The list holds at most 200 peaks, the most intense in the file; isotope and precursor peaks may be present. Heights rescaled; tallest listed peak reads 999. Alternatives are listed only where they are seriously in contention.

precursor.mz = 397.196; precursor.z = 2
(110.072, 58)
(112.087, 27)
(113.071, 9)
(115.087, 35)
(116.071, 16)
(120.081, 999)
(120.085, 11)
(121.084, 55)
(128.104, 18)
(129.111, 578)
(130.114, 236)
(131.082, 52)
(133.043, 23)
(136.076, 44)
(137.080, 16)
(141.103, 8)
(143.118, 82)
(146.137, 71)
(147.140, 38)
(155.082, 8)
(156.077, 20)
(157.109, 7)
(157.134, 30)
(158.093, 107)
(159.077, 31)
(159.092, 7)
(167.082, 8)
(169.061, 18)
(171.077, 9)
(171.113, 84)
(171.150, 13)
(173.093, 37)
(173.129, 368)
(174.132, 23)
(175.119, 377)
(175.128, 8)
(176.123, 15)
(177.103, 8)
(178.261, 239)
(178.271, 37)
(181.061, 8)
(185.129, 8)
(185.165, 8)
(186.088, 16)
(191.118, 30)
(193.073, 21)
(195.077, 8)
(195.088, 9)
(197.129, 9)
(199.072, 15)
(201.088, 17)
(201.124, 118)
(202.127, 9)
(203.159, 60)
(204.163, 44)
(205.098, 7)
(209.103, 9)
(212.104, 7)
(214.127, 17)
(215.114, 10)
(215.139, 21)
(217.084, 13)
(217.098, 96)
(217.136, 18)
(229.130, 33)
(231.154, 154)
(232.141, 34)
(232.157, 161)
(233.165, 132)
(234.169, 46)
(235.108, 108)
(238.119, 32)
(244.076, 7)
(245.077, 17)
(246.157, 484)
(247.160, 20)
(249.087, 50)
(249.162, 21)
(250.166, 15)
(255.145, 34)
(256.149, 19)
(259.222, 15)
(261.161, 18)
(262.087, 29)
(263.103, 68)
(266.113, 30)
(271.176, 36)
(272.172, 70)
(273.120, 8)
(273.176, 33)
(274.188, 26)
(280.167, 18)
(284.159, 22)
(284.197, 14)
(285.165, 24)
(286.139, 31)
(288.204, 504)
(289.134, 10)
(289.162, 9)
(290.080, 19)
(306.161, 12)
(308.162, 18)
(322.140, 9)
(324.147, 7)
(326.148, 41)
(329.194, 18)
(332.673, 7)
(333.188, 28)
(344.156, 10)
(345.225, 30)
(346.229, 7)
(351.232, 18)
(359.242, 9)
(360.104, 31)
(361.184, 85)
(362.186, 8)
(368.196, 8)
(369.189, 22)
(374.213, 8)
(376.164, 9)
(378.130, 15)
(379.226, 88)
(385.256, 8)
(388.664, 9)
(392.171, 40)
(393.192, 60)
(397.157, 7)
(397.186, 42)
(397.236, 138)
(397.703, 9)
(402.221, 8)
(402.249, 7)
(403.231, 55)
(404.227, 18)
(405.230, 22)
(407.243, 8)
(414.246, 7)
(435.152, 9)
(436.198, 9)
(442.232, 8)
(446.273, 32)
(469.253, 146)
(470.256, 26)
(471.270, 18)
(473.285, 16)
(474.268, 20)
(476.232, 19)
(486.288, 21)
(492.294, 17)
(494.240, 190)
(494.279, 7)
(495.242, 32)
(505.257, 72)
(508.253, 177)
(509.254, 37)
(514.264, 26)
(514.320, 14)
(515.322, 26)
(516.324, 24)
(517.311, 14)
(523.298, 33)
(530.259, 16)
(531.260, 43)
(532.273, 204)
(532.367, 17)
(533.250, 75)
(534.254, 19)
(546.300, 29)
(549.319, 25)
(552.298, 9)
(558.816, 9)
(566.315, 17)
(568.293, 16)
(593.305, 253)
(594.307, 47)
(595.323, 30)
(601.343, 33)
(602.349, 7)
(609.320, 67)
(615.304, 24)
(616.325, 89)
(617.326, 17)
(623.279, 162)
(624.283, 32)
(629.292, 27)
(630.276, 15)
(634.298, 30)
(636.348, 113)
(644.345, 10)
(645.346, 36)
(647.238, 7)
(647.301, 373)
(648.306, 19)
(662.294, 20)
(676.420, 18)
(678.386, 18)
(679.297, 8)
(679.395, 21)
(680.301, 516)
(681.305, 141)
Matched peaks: 175.119 y1 | 246.157 y2 | 361.184 y3 | 508.253 y4 | 623.279 y5 | 680.301 y6 | 171.113 b2 | 286.139 b3 | 157.109 y1-H2O | 158.093 y1-NH3 | 229.130 y2-NH3 | 344.156 y3-NH3 | 662.294 y6-H2O | 143.118 a2 | 378.130 internal-DFD | 435.152 internal-GDFD | 112.087 imm R-NH3 | 120.081 imm F | 121.084 imm F M+1 | 176.123 y1 M+1 | 247.160 y2 M+1 | 362.186 y3 M+1 | 509.254 y4 M+1 | 624.283 y5 M+1 | 681.305 y6 M+1
Call: LGDFDAR (0.99)
Formula: C34H52N10O12
Cleavages seen: 6 of 6
From protein: Transcriptional regulator protein (RHE_CH03008, Q2K5W1)
Protein's organism: Rhizobium etli
Precursor neutral mass: 792.377 Da
Residues the ladder does not order: none

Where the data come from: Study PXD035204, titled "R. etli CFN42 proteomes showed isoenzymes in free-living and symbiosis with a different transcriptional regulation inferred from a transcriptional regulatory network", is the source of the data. The biological material was derived from Rhizobium etli CFN 42. Experimental condition: strain: CFN42; material: free-living cells; setting: free-living culture; time: 6 h growth; medium: minimal medium with ammonium chloride and succinate. Protein digestion was performed with trypsin. Mass spectrometer LTQ, fragmentation HCD.